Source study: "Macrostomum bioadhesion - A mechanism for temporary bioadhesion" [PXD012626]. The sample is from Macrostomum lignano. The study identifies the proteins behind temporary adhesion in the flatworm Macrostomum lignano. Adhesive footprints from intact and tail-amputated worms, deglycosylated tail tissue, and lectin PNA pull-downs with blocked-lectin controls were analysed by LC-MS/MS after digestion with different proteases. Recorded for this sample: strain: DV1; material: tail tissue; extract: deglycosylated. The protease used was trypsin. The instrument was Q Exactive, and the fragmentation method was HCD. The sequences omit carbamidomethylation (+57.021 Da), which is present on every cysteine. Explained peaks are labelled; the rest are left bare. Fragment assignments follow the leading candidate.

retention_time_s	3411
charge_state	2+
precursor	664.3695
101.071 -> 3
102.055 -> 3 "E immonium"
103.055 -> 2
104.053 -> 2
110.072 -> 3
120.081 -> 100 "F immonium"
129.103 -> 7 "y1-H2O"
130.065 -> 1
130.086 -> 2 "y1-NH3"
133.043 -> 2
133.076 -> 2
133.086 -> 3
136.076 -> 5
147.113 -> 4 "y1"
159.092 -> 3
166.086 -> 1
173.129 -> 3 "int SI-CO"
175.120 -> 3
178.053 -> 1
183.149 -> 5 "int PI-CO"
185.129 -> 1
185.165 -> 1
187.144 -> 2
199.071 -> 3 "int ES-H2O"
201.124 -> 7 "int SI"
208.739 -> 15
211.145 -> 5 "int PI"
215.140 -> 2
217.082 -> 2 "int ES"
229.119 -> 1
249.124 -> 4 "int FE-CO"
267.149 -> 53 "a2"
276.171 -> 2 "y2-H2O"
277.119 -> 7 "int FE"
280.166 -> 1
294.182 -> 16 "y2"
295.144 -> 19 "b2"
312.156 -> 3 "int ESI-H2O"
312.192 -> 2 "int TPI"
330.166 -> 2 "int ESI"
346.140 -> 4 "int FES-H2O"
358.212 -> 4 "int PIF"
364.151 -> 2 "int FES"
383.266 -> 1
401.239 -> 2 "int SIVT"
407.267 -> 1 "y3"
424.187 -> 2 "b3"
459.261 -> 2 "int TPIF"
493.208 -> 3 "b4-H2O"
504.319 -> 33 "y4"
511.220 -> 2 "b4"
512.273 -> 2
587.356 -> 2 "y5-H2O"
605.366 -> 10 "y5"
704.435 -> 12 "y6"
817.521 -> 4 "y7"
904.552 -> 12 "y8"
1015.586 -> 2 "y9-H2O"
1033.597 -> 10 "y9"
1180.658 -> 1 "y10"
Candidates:
* FFESIVTPIFK, very high, 99%
Modifications: none
Formula: C67H98N12O16
Mass error: +1.6 ppm
Matched intensity: 86%
Bond coverage: 10 of 10
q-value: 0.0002
Observed mass: 1326.724 Da